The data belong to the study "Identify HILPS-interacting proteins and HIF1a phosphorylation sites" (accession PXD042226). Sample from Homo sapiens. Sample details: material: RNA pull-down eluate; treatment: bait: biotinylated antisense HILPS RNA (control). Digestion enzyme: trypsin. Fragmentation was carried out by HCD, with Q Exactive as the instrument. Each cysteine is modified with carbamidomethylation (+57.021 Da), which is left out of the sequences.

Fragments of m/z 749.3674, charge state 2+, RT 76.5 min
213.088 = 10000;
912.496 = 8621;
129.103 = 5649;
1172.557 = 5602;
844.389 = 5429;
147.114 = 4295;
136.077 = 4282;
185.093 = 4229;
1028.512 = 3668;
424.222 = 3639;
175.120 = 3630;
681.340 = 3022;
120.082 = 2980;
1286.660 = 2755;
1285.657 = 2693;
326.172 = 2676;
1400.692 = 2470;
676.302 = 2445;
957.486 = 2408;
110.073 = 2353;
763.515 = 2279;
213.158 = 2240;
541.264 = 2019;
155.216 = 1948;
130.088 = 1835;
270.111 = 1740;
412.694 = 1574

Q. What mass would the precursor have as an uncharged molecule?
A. A neutral mass of 1496.720 Da follows from (m/z − 1.00728) × 2.

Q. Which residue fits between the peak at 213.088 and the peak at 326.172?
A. Subtraction gives 113.084, which matches the residue mass of leucine or isoleucine (L/I) (113.084).

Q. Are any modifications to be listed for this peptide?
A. Negative.

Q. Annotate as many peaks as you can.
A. {"147.114": "y1 +K", "424.222": "y3 +NY", "844.389": "y6 +YQE", "957.486": "y7 +L", "1028.512": "y8 +A", "1172.557": "y10 +GS", "1285.657": "y11 +L", "1400.692": "y12 +D", "213.088": "b2 +PD", "326.172": "b3 +L", "541.264": "b6 +GSA", "129.103": "y1-H2O", "130.088": "y1-NH3", "185.093": "a2", "136.077": "Y immonium", "1286.660": "y11 isotope"}

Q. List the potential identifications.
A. {"PDLGSALYQENYK": "99%"}

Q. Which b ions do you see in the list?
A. b2, b3 and b6.

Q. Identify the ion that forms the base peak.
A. m/z 213.088, ion b2, the first 2 residues (PD), charge 1+.